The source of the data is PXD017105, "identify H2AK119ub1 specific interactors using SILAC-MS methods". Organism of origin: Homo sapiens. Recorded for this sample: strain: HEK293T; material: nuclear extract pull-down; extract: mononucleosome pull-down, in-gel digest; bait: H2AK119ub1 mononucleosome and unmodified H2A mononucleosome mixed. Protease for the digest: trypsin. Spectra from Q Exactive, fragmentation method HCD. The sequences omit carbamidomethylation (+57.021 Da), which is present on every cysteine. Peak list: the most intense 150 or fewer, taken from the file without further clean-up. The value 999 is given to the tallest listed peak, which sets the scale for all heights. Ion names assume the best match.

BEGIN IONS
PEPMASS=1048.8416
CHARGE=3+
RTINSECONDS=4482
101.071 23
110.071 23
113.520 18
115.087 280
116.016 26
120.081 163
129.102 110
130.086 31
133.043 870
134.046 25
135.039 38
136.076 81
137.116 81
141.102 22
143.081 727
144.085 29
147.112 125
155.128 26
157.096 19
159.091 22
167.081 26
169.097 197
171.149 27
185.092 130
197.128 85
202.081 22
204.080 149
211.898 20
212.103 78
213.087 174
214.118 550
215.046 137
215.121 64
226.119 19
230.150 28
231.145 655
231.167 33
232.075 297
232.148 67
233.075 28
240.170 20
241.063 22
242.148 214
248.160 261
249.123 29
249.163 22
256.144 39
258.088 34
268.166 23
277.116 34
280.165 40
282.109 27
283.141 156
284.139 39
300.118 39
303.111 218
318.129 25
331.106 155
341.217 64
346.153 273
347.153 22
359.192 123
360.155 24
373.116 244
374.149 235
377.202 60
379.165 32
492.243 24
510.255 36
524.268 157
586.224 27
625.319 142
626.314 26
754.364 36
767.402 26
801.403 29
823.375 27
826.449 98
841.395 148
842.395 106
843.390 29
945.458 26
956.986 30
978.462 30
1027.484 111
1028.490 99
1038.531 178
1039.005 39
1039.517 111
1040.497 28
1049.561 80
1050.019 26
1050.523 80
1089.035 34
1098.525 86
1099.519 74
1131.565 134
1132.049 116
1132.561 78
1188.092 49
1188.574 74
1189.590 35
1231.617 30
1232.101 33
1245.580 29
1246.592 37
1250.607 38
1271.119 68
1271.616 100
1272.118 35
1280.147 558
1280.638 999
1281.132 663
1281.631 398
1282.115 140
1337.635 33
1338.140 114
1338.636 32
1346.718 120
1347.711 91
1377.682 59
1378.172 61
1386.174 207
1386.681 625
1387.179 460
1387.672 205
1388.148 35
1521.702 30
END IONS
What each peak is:
| m/z | ion |
|---|---|
| 147.11 | y1 +K |
| 248.16 | y2 +T |
| 377.20 | y3 +E |
| 524.27 | y4 +F |
| 625.32 | y5 +T |
| 754.36 | y6 +E |
| 841.40 | y7 +S |
| 1027.48 | y9 +SV |
| 1098.53 | y10 +A |
| 1245.58 | y11 +F |
| 945.46 | y16^2+ |
| 1131.57 | y19^2+ +SVW |
| 1188.09 | y20^2+ +L |
| 1231.62 | y21^2+ +S |
| 1280.15 | y22^2+ +P |
| 1337.64 | y23^2+ +D |
| 1386.17 | y24^2+ +P |
| 143.08 | b2 +AA |
| 214.12 | b3 +A |
| 374.15 | b4 +C |
| 586.22 | b6 +PD |
| 129.10 | y1-H2O |
| 130.09 | y1-NH3 |
| 230.15 | y2-H2O |
| 359.19 | y3-H2O |
| 823.38 | y7-H2O |
| 1271.12 | y22-H2O^2+ |
| 1377.68 | y24-NH3^2+ |
| 1050.52 | b19-H2O^2+ |
| 115.09 | a2 |
| 346.15 | a4 |
| 282.11 | internal-DPS-H2O |
| 300.12 | internal-DPS |
| 303.11 | internal-AAC |
| 318.13 | internal-SET |
| 373.12 | internal-CPD |
| 510.26 | internal-PDPSL |
| 120.08 | Imm-F |
| 133.04 | Imm-C(cam) |
| 136.08 | Imm-Y |
| 159.09 | Imm-W |
| 134.05 | Imm-C(cam) 13C |
| 144.09 | b2 13C |
| 215.12 | b3 13C |
| 249.16 | y2 13C |
| 347.15 | a4 13C |
| 842.40 | y7 13C |
| 1028.49 | y9 13C |
| 1099.52 | y10 13C |
| 1246.59 | y11 13C |
| 1271.62 | y22-H2O^2+ 13C |
| 1272.12 | y22-H2O^2+ 13C2 |
| 1280.64 | y22^2+ 13C |
| 1281.13 | y22^2+ 13C2 |
| 1281.63 | y22^2+ 13C3 |
| 1378.17 | y24-NH3^2+ 13C |
| 1386.68 | y24^2+ 13C |
| 1387.18 | y24^2+ 13C2 |
| 1387.67 | y24^2+ 13C3 |
Ranking:
  AAACPDPSLSVWRPDIYFASVSETFETK (99%)
Modified residues: only the fixed ones
Formula: C142H210N34O45S
Explained intensity: 68%
Protein: DNA-directed RNA polymerase I subunit RPA1 (POLR1A, O95602)
Protein positions: 1139-1166
Taxon: Homo sapiens
Order not fixed by the main ion series: S10-W12, R13-Y17, S20-V21